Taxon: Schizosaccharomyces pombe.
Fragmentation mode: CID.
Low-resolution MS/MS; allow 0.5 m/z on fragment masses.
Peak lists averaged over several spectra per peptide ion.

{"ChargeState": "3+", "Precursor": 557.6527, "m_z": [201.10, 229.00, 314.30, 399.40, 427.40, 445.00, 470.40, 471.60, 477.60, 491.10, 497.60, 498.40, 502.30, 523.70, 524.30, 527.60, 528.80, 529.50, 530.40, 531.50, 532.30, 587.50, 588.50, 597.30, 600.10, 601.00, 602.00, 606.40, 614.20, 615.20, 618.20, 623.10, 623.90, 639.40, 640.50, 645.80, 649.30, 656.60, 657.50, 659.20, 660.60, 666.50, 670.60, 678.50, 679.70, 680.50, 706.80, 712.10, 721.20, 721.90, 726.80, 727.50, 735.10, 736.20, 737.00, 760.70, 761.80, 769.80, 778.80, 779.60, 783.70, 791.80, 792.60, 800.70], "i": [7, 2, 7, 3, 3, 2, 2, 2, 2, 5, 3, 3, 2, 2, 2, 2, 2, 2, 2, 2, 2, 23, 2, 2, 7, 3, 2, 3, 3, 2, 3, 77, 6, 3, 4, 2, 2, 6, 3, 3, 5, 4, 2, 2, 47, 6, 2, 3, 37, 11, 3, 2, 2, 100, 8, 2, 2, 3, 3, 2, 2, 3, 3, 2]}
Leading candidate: AELIAVADDVSVGRKK
Est. probability: 99%
Elemental formula: C72H127N21O24 | Calculated mass: 1669.9363 Da | Intensity explained: 57% | Cleavages seen: 4 of 15 | Residues the ladder does not order: A1-E2, A5-S11, V12-K16
Identified fragments: 201.10 b2, 314.30 b3, 427.40 b4, 587.50 y5, 588.50 y5 13C, 623.10 y12++, 679.70 y13++, 736.20 y14++